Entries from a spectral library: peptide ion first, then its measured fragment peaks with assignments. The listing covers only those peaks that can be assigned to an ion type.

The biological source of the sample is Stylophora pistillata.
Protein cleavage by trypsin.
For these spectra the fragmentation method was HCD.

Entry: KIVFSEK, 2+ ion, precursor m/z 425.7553
-----
722.408 | 55 "y6"
704.399 | 5 "b6"
609.324 | 74 "y5"
591.315 | 5 "y5-H2O"
510.255 | 28 "y4"
492.243 | 6 "y4-H2O"
463.218 | 3 "internal VFSE"
417.243 | 28 "p-NH3(2+)"
363.187 | 25 "y3"
334.177 | 2 "internal VFS"
324.229 | 2 "b3-NH3"
323.245 | 2 "b3-H2O"
316.167 | 2 "internal VFS-H2O"
276.155 | 8 "y2"
258.145 | 5 "y2-H2O"
247.144 | 6 "internal VF"
242.187 | 3 "b2"
225.159 | 9 "b2-NH3"
219.148 | 2 "internal VF-CO"
214.191 | 2 "a2"
213.159 | 2 "internal IV"
185.165 | 3 "internal IV-CO"
147.113 | 20 "y1"
130.086 | 16 "y1-NH3"
129.102 | 100 "y1-H2O"
120.081 | 6 "F immonium"
-----
How sure: confident, 99%

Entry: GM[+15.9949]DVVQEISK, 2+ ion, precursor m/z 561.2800
-----
917.483 | 100 "y8"
802.464 | 16 "y7"
703.401 | 70 "y6"
604.329 | 34 "y5"
529.277 | 34 "p-CH4SO(2+)"
357.175 | 15 "internal VQE"
343.199 | 13 "y6-H2O(2+)"
320.091 | 47 "b3"
234.145 | 41 "y2"
205.063 | 32 "b2"
147.113 | 59 "y1"
141.066 | 11 "b2-CH4SO"
130.086 | 32 "y1-NH3"
129.102 | 80 "y1-H2O"
-----
How sure: confident, 99%

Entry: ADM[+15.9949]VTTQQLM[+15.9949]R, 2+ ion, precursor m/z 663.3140
-----
992.521 | 36 "y8"
928.521 | 29 "y8-CH4SO"
893.450 | 100 "y7"
876.413 | 9 "y7-NH3"
875.439 | 5 "y7-H2O"
829.453 | 79 "y7-CH4SO"
792.405 | 45 "y6"
728.404 | 30 "y6-CH4SO"
691.354 | 21 "y5"
674.328 | 4 "y5-NH3"
631.310 | 5 "p-CH4SO(2+)"
627.356 | 13 "y5-CH4SO"
563.295 | 19 "y4"
534.224 | 4 "b5"
516.209 | 4 "b5-H2O"
499.296 | 5 "y4-CH4SO"
470.224 | 4 "b5-CH4SO"
435.238 | 12 "y3"
433.176 | 5 "b4"
418.206 | 4 "y3-NH3"
405.179 | 11 "a4"
348.156 | 3 "internal M[+15.9949]VT"
334.106 | 74 "b3"
322.154 | 17 "y2"
316.094 | 4 "b3-H2O"
270.107 | 5 "b3-CH4SO"
263.069 | 24 "internal DM[+15.9949]"
247.110 | 12 "internal M[+15.9949]V"
219.116 | 19 "internal M[+15.9949]V-CO"
187.071 | 3 "b2"
175.119 | 25 "y1"
159.077 | 3 "a2"
-----
How sure: confident, 99%